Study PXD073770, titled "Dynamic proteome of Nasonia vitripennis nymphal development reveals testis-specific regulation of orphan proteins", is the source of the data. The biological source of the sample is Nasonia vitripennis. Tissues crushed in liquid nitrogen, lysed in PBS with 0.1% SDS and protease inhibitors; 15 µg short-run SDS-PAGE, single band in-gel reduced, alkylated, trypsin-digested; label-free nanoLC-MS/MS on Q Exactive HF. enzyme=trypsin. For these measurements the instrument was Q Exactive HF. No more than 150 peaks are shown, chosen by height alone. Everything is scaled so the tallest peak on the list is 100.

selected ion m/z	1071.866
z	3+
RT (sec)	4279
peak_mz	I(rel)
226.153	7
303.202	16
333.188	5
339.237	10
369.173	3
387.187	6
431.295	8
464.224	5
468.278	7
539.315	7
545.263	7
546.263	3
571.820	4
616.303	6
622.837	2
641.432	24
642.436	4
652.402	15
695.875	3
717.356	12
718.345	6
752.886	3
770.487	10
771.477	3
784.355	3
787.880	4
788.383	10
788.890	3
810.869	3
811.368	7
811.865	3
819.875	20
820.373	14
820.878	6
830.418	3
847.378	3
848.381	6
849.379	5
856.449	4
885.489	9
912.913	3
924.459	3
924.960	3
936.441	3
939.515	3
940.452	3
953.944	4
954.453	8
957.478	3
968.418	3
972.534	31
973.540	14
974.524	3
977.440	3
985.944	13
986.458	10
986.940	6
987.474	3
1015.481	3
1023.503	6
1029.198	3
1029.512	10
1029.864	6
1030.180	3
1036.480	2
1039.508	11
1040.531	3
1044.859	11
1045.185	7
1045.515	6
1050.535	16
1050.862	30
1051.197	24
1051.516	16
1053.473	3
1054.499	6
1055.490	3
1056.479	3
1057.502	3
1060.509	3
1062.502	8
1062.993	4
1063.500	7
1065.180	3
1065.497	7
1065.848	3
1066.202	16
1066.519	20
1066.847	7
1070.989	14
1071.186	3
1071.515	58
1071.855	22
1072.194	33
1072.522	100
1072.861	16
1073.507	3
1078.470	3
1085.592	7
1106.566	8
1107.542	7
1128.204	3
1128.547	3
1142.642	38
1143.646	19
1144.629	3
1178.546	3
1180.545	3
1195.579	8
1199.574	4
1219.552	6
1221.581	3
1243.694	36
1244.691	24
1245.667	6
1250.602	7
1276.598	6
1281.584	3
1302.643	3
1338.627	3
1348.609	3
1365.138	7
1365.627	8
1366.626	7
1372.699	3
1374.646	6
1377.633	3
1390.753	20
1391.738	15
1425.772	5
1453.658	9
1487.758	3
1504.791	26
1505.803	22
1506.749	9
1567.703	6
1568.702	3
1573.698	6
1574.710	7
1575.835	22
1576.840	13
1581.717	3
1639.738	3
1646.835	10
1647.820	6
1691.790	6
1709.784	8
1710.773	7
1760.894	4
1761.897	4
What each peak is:
226.153  b2
303.202  y3
339.237  b3
431.295  y4
468.278  b4
539.315  b5
571.820  y11 2+
641.432  y6
642.436  y6 M+1
652.402  b6
695.875  y13 2+
752.886  y14 2+
770.487  y7
784.355  b14 2+
810.869  b15-H2O 2+
811.368  b15-NH3 2+
811.865  b15-NH3 2+ M+1
819.875  b15 2+
820.373  b15 2+ M+1
820.878  b15 2+ M+2
856.449  b8
885.489  y8
924.459  y18 2+
924.960  y18 2+ M+1
972.534  y9
973.540  y9 M+1
977.440  b18-NH3 2+
985.944  b18 2+
1036.480  b19 2+
1054.499  b10-H2O
1056.479  b20-NH3 2+
1062.502  y20-H2O 2+
1065.848  p-H2O 3+
1066.202  p-NH3 3+
1071.855  p 3+
1072.194  p 3+ M+1
1072.522  p 3+ M+2
1072.861  p 3+ M+3
1085.592  y10
1142.642  y11
1143.646  y11 M+1
1219.552  b11
1243.694  y12
1244.691  y12 M+1
1281.584  y24 2+
1348.609  b12-H2O
1365.138  y26-NH3 2+
1390.753  y13
1453.658  b13
1487.758  y14-NH3
1504.791  y14
1505.803  y14 M+1
1567.703  b14
1568.702  b14 M+1
1575.835  y15
1576.840  y15 M+1
1646.835  y16
1691.790  b16-H2O
1709.784  b16
1710.773  b16 M+1
1760.894  y17
1761.897  y17 M+1
Ranking:
#1 KPLEALGM(+15.99)TDM(+15.99)FSNAANFTGISDEPLKVGK: 99%
PTMs: oxidation on M8 and oxidation on M11; Share of listed intensity explained: 57%; Bonds covered: 22 of 29; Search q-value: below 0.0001; Precursor neutral mass: 3212.576 Da; Stretches of unproven order: K1-P2, G7-M8, T9-M11, P25-L26, V28-K30